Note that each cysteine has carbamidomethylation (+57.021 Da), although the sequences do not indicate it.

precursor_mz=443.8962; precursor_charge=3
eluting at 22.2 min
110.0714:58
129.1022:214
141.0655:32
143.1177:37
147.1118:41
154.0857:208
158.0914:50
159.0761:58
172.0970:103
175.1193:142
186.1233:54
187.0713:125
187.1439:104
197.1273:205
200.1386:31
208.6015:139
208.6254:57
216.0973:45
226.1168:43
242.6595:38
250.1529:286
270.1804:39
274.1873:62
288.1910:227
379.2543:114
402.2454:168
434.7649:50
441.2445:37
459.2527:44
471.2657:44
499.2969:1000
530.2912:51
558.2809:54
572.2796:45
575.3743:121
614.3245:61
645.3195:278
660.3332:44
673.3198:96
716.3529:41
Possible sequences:
  KAGTTADADPQVR (prob. 99%)
Calculated monoisotopic mass: 1328.6684 Da | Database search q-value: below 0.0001 | Species: Amycolatopsis mediterranei | Neutral mass: 1328.667 Da | Order taken from the database: K1-A2, G3-T5
Fragment assignments:
* 175.1193 = y1+
* 274.1873 = y2+
* 402.2454 = y3+
* 499.2969 = y4+
* 250.1529 = y4++
* 614.3245 = y5+
* 200.1386 = b2+
* 459.2527 = b5+
* 530.2912 = b6+
* 645.3195 = b7+
* 716.3529 = b8+
* 158.0914 = y1-NH3+
* 441.2445 = b5-H2O+
* 141.0655 = GT-H2O internal
* 159.0761 = GT internal
* 187.0713 = AD internal
* 226.1168 = PQ internal

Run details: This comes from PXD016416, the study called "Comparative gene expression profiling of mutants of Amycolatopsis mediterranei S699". Derived from Amycolatopsis mediterranei S699. Sample conditions: material: cells. enzyme=trypsin. Data were collected on Q Exactive.